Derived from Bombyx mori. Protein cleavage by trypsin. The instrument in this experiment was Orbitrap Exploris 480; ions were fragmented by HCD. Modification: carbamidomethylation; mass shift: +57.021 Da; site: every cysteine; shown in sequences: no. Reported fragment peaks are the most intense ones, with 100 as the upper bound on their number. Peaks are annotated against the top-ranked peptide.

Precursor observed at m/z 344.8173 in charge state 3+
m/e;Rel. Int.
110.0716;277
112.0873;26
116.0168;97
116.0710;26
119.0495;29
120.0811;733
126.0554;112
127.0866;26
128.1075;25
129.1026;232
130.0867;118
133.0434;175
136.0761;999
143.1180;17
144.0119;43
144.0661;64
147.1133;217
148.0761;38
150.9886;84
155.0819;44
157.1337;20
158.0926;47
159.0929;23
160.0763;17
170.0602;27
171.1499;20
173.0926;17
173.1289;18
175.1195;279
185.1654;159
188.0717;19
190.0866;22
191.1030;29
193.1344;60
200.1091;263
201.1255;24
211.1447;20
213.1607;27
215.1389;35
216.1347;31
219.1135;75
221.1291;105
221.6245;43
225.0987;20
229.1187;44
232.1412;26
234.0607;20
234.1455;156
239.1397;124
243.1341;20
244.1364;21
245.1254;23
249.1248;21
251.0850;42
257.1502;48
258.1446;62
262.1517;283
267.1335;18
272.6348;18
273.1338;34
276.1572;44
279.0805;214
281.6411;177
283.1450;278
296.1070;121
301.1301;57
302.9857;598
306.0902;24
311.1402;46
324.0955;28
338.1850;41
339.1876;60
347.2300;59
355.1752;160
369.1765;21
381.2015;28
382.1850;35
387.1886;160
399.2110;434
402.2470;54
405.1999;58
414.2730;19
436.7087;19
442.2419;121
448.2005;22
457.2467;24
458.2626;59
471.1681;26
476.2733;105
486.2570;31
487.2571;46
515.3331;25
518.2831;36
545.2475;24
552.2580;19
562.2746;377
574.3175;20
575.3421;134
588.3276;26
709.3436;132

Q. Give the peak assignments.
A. 175.1195 is y1, 262.1517 is y2, 399.2110 is y3, 200.1091 is y3++, 562.2746 is y4, 281.6411 is y4++, 709.3436 is y5, 355.1752 is y5++, 436.7087 is y6++, 471.1681 is b3, 158.0926 is y1-NH3, 245.1254 is y2-NH3, 381.2015 is y3-H2O, 382.1850 is y3-NH3, 191.1030 is y3-H2O++, 545.2475 is y4-NH3, 272.6348 is y4-H2O++, 306.0902 is b2-H2O, 133.0434 is a1, 296.1070 is a2, 225.0987 is internal HS, 273.1338 is internal YH-CO, 283.1450 is internal YF-CO, 301.1301 is internal YH, 311.1402 is internal YF, 448.2005 is internal FYH, 110.0716 is imm(H), 112.0873 is imm(R-NH3), 120.0811 is imm(F), 136.0761 is imm(Y)

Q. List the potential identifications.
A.
#1 CYFYHSR | 0.99

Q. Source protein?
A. PCI domain-containing protein (101746211, A0A8R2AR52), residues 170 to 176.